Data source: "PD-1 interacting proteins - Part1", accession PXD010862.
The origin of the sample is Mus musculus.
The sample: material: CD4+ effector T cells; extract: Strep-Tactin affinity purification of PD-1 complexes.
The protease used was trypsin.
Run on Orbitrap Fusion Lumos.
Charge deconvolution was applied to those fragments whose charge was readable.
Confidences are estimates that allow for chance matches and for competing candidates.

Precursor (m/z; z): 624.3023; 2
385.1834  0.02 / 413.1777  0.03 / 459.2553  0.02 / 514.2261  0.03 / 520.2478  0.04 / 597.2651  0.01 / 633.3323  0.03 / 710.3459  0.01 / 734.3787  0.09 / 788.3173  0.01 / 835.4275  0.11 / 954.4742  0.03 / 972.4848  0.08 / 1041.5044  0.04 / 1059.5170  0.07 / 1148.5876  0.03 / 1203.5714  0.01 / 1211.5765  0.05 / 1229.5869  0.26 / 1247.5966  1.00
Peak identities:
m/z 520.25: y6
m/z 633.33: y7 +I
m/z 734.38: y8 +T
m/z 835.43: y9 +T
m/z 972.48: y10 +H
m/z 1059.52: y11 +S
m/z 413.18: b4
m/z 514.23: b5 +T
m/z 954.47: y10-H2O
m/z 1041.50: y11-H2O
m/z 597.27: b6-H2O
m/z 710.35: b7-H2O
m/z 385.18: a4
m/z 1247.60: parent
Top candidate: STSHTTISGGGSR
Reliability: 99%
Elemental formula: C48H82N18O21
Precursor mass error: -0.1 ppm
Explained intensity: 80%
Bonds covered: 6 of 12
Protein's organism: Homo sapiens